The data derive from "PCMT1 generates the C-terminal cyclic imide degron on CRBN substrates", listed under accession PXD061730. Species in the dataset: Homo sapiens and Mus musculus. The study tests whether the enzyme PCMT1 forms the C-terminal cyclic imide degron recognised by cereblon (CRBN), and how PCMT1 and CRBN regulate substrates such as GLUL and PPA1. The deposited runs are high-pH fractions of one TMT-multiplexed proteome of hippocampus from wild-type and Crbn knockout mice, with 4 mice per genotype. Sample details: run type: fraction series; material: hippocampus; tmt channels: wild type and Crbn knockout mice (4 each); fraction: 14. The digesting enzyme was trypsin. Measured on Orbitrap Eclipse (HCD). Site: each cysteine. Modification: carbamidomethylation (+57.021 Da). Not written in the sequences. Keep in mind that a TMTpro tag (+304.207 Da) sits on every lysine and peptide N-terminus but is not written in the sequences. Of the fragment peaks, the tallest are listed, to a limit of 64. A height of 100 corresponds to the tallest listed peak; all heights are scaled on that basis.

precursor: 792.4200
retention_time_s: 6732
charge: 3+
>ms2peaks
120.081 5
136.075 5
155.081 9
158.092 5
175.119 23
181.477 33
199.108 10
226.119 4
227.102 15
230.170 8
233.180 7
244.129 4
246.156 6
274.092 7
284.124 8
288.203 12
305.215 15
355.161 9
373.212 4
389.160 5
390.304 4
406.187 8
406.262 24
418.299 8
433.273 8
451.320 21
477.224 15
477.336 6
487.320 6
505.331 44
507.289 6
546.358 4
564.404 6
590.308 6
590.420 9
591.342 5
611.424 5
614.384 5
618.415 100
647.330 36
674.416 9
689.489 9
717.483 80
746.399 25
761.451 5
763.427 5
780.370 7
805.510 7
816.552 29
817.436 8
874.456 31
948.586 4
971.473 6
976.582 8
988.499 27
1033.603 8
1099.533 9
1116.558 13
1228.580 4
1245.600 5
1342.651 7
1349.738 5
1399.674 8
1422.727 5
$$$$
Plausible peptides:
- TVLVVCGPEQNGAVGLACAR	high
Calculated mass: 2374.2422 Da | Mass error: -1.7 ppm | Explained intensity: 76% | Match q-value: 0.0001 | Protein match: YjeF N-terminal domain-containing protein 3 (Yjefn3, F6W8I0) | Measured neutral mass: 2374.238 Da
Identified fragments: b3 618.415; b4 717.483; b2 505.331; y6 647.330; y9 874.456; b5 816.552; y10 988.499; y7 746.399; b1 406.262; y1 175.119; int(PE) 227.102; tag ion 305.215; y4 477.224; y11 1116.558; int(PE-CO) 199.108; y11-NH3 1099.533; int(PEQ) 355.161; int(GP) 155.081; a4 689.489; a3 590.420; y8 817.436; b6 976.582; int(GPE) 284.124; y3 406.187; b7 1033.603; y14 1399.674; y13 1342.651; b2-H2O 487.320; y2 246.156; a2 477.336; y5 590.308; y10-NH3 971.473; y3-NH3 389.160; y1-NH3 158.092; y12 1245.600; y12-NH3 1228.580; a6 948.586